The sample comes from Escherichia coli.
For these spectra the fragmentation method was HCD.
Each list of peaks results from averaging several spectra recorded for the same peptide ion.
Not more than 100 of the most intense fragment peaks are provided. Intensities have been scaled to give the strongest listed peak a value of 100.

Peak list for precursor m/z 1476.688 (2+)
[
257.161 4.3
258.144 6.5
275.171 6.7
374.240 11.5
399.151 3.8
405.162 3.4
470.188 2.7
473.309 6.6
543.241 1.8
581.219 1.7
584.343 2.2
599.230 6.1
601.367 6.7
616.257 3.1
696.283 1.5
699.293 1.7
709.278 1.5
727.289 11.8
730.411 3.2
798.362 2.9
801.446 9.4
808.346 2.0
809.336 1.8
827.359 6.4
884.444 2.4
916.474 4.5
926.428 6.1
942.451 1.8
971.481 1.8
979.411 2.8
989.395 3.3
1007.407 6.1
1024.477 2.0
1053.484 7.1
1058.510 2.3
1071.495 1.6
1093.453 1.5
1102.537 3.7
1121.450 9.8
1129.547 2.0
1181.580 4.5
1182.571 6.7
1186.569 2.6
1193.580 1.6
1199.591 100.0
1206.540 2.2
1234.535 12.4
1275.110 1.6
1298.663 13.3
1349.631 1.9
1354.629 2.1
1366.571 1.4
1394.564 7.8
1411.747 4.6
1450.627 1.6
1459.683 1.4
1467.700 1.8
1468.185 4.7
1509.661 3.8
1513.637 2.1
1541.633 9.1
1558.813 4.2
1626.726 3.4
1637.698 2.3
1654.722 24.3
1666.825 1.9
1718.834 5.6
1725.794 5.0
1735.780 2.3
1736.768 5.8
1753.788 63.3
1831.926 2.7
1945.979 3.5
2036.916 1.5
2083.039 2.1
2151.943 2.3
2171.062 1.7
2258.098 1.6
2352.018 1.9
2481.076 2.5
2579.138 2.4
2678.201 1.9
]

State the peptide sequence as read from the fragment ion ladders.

The neutral mass is 2951.361 Da for the 2+ precursor at m/z 1476.688.

The y ladder begins at 19.018 (water plus a proton) and is read from the C-terminus:
y2 275.171: +256.153 = a mass that would fit K + Q
y3 374.240: +99.069 = V
y4 473.309: +99.069 = V
y5 601.367: +128.058 = Q
y6 730.411: +129.044 = E
y7 801.446: +71.035 = A
y8 916.474: +115.028 = D
y? 1102.537: +186.063 = a mass that would fit W, or A + D, or E + G
y? 1199.591: +97.054 = P
y? 1298.663: +99.072 = V
y? 1411.747: +113.084 = L/I
y? 1558.813: +147.066 = F
y? 1718.834: +160.021 = a mass that would fit C + G
y? 1831.926: +113.092 = L/I
y? 1945.979: +114.053 = N
y? 2083.039: +137.060 = H
Going from the last y ion to the whole peptide (MH+): 869.33 = a stretch of undetermined residues

The b series goes from the N-terminus, and its starting value is a proton (1.007):
b? 405.162: +404.155 = a stretch of undetermined residues
b? 696.283: +291.121 = a mass that would fit Q + Y
b? 1007.407: +311.124 = a stretch of undetermined residues
b? 1121.450: +114.043 = N
b? 1234.535: +113.085 = L/I
b? 1394.564: +160.029 = a mass that would fit C + G
b? 1541.633: +147.069 = F
b? 1654.722: +113.089 = L/I
b? 1753.788: +99.066 = V
b? 2036.916: +283.128 = a mass that would fit P + W
b? 2151.943: +115.027 = D
b? 2352.018: +200.075 = a mass that would fit A + E, or C + P
b? 2579.138: +227.120 = a mass that would fit A + R, or L/I + N, or Q + V
b? 2678.201: +99.063 = V
Delta mass, final b ion to full peptide (MH+ minus water): 256.16 = a mass that would fit K + Q

From b 696.283, y 2083.039 and the neutral mass: 174.05 = a mass that would fit A + C, or S + S

Reading, N- to C-terminus: [gap 404.155][gap 291.121][gap 174.05]HNL[gap 160.029]FLVP[gap 186.063]DAEQVV[gap 256.153] (unresolved stretches are given as masses). Leu and Ile weigh the same, so both are written L.

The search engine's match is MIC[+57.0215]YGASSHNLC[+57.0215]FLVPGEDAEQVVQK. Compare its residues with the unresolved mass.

MIC[+57.0215] accounts for the 404.155 gap (calc. 404.155).
YGA accounts for the 291.121 gap (calc. 291.122).
SS accounts for the 174.05 gap (calc. 174.064).
C[+57.0215] accounts for the 160.029 gap (calc. 160.031).
GE accounts for the 186.063 gap (calc. 186.064).
QK accounts for the 256.153 gap (calc. 256.154).
The peptide's calculated mass is 2951.362 Da.

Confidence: 99%
Peaks accounted for: 275.171 y2, 374.240 y3, 473.309 y4, 601.367 y5, 730.411 y6, 801.446 y7, 916.474 y8, 1102.537 y10, 1199.591 y11, 1298.663 y12, 1411.747 y13, 1558.813 y14, 1718.834 y15, 1831.926 y16, 1945.979 y17, 2083.039 y18, 1354.629 y24^2, 405.162 b3, 696.283 b6, 1007.407 b9, 1121.450 b10, 1234.535 b11, 1394.564 b12, 1541.633 b13, 1654.722 b14, 1753.788 b15, 2036.916 b18, 2151.943 b19, 2352.018 b21, 2579.138 b23, 2678.201 b24, 257.161 y2-H2O, 258.144 y2-NH3, 584.343 y5-NH3, 1181.580 y11-H2O, 1182.571 y11-NH3, 989.395 b9-H2O, 1637.698 b14-NH3, 1735.780 b15-H2O, 1736.768 b15-NH3, 979.411 a9, 1093.453 a10, 1206.540 a11, 1366.571 a12, 1513.637 a13, 1626.726 a14, 1725.794 a15, 1468.185 p-NH3^2, 399.151 internal PGED, 470.188 internal PGEDA, 599.230 internal PGEDAE